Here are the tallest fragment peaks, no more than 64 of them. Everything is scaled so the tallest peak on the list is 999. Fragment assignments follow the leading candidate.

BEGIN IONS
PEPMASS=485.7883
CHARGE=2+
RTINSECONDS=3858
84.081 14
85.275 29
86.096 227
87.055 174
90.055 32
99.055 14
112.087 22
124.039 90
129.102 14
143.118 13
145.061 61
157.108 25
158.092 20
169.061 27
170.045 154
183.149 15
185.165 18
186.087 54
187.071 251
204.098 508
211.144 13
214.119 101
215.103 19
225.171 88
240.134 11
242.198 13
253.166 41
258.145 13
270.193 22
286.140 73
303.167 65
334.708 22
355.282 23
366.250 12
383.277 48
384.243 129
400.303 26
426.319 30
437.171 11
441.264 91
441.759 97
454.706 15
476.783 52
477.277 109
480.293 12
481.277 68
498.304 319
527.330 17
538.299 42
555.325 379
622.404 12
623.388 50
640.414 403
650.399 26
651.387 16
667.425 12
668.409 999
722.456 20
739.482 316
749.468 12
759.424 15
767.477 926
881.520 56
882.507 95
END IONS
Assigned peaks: y1 +A 90.06 | y2 +N 204.10 | y3 +V 303.17 | b2 +RL 270.19 | b3 +I 383.28 | b4 +D 498.30 | b5 +G 555.33 | b6 +L 668.41 | b6 2+ 334.71 | b7 +V 767.48 | b7 2+ 384.24 | b8 +N 881.52 | b8 2+ 441.26 | y2-H2O 186.09 | y2-NH3 187.07 | y3-NH3 286.14 | b2-NH3 253.17 | b3-NH3 366.25 | b4-H2O 480.29 | b4-NH3 481.28 | b5-NH3 538.30 | b6-H2O 650.40 | b6-NH3 651.39 | b7-H2O 749.47 | a2 242.20 | a3 355.28 | a5 527.33 | a6 640.41 | a7 739.48 | p-H2O 2+ 476.78 | p-NH3 2+ 477.28 | int. VN 214.12 | L/I immonium 86.10 | N immonium 87.06 | R-NH3 immonium 112.09
Peptide call: RLIDGLVNA [0.99]
Calculated monoisotopic mass: 969.5607 Da
Error: +1.4 ppm
Share of listed intensity explained: 85%
Backbone bonds with an ion: 7 of 8
Order taken from the database: R1-L2

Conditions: The origin of the sample is Homo sapiens. Sample conditions: run type: fraction series; strain: SK-N-MC expressing HLA-A*02:01; material: cells; health: Ewing sarcoma; treatment: interferon gamma; dose: 100 IU/mL; time: 24 h; extract: HLA class I peptides (bb7.2 immunoprecipitation); fraction: 10. The peptides were analyzed without enzymatic digestion. The peptide ions were fragmented by HCD; the mass spectrometer was Orbitrap Fusion.